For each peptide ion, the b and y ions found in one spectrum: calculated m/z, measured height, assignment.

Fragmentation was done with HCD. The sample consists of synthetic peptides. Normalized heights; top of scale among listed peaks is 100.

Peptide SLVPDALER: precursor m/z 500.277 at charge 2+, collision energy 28
201.12 51 b2
300.19 8 b3
350.68 41 y6(2+)
400.22 9 y7(2+)
488.28 11 y4
603.31 6 y5
700.36 100 y6
799.43 12 y7

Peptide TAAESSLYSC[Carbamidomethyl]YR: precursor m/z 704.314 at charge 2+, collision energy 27
173.09 73 b2
175.12 7 y1
244.13 44 b3
338.18 7 y2
373.17 19 b4
460.20 5 b5
498.21 13 y3
518.23 2 y8(2+)
547.24 4 b6
582.75 1 y9(2+)
585.24 57 y4
618.27 4 y10(2+)
660.32 4 b7
748.31 99 y5
823.38 2 b8
861.39 40 y6
948.42 57 y7
1035.46 100 y8
1164.50 37 y9
1235.54 43 y10
1306.57 2 y11

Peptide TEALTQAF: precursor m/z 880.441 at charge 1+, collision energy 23
166.09 3 y1
231.10 3 b2
302.13 19 b3
365.18 26 y3
415.22 21 b4
466.23 42 y4
516.27 26 b5
579.31 13 y5
644.33 53 b6
650.35 16 y6
715.36 100 b7

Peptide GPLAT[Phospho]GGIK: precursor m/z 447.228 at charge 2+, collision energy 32
147.11 18 y1
155.08 100 b2
260.20 5 y2
268.17 16 b3
317.22 5 y3
339.20 3 b4
374.24 29 y4
418.72 23 y8(2+)
626.29 17 y6
739.38 39 y7

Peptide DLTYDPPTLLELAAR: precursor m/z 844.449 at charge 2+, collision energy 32
175.12 2 y1
229.12 24 b2
246.16 2 y2
317.19 2 y3
330.17 20 b3
430.28 5 y4
492.30 9 y9(2+)
540.82 79 y10(2+)
559.32 5 y5
608.26 2 b5
672.40 5 y6
785.49 4 y7
886.54 4 y8
983.59 17 y9
1080.64 100 y10
1195.67 16 y11
1358.73 5 y12
1459.78 1 y13

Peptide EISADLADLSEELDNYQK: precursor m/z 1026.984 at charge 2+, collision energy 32
147.11 17 y1
243.13 67 b2
275.17 34 y2
330.17 26 b3
401.20 10 b4
438.23 64 y3
516.23 66 b5
552.28 60 y4
629.31 31 b6
667.30 59 y5
700.35 7 b7
780.39 37 y6
815.38 23 b8
909.43 29 y7
1038.47 30 y8
1125.51 100 y9
1238.59 47 y10
1353.62 76 y11
1424.65 64 y12
1537.74 11 y13
1652.77 13 y14
1723.80 9 y15
1810.83 16 y16

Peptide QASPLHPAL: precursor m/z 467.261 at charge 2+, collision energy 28
132.10 18 y1
200.10 22 b2
203.14 7 y2
287.14 7 b3
300.19 100 y3
317.67 1 b6(2+)
324.20 82 y6(2+)
367.71 23 y7(2+)
401.71 8 b8(2+)
437.25 23 y4
550.33 13 y5
634.33 5 b6
647.39 59 y6
734.42 44 y7
802.42 3 b8
805.46 9 y8

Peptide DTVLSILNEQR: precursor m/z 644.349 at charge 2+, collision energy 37
175.12 12 y1
217.08 26 b2
303.18 22 y2
316.15 16 b3
429.23 4 b4
432.22 5 y3
516.27 2 b5
546.26 25 y4
659.35 46 y5
772.43 29 y6
859.46 100 y7
972.55 54 y8
1071.62 7 y9

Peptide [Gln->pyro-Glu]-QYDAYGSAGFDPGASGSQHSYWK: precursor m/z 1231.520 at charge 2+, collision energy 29
147.11 5 y1
275.10 5 b2
333.19 12 y2
390.13 26 b3
461.17 76 b4
496.26 4 y3
583.29 11 y4
624.23 36 b5
652.80 16 y12(2+)
681.25 25 b6
710.32 2 y13(2+)
720.35 10 y5
768.28 8 b7
812.36 4 y15(2+)
839.32 1 b8
847.88 3 y16(2+)
848.40 7 y6
891.40 2 y17(2+)
896.34 7 b9
919.91 4 y18(2+)
935.44 1 y7
992.46 9 y8
1001.44 4 y19(2+)
1036.96 3 y20(2+)
1079.49 16 y9
1150.53 4 y10
1207.55 7 y11
1304.60 100 y12
1419.63 12 y13
1566.70 2 y14
1623.72 9 y15
1694.76 4 y16
1781.79 1 y17
1838.81 4 y18

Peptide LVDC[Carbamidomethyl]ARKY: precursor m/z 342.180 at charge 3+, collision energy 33
182.08 17 y1
310.18 11 y2
349.18 37 y5(2+)
406.69 30 y6(2+)
422.23 2 b7(2+)
456.22 7 y7(2+)
466.28 11 y3
537.31 68 y4
697.35 74 y5
812.37 100 y6

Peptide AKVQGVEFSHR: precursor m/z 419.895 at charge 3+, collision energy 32
156.59 9 y2(2+)
175.12 82 y1
200.11 11 y3(2+)
200.14 34 b2
273.64 19 y4(2+)
299.21 11 b3
312.18 34 y2
338.16 7 y5(2+)
387.70 3 y6(2+)
399.21 100 y3
416.21 7 y7(2+)
427.27 4 b4
480.24 8 y8(2+)
484.29 20 b5
529.77 14 y9(2+)
546.28 97 y4
583.36 12 b6
593.82 6 y10(2+)
675.32 73 y5
712.40 7 b7
774.39 8 y6
831.41 40 y7
959.47 4 y8

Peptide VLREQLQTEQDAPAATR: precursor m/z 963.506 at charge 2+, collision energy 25
175.12 7 y1
369.26 2 b3
498.30 3 b4
515.29 7 y5
586.33 100 y6
701.36 2 y7
829.42 7 y8
857.43 2 y15(2+)
867.50 2 b7
968.55 1 b8
1059.51 2 y10
1097.59 6 b9
1300.65 1 y12
1340.68 62 b11
1411.72 6 b12
1428.71 2 y13
1557.75 2 y14
1751.89 3 b16

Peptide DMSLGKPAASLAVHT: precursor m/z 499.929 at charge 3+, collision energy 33
120.07 17 y1
247.07 63 b2
257.12 93 y2
270.66 2 y5(2+)
334.11 28 b3
356.19 17 y3
427.23 39 y4
433.74 59 y9(2+)
497.79 9 y10(2+)
526.30 22 y11(2+)
540.31 13 y5
582.84 13 y12(2+)
626.36 57 y13(2+)
627.35 24 y6
698.38 15 y7
769.42 11 y8
866.47 100 y9
1051.59 4 y11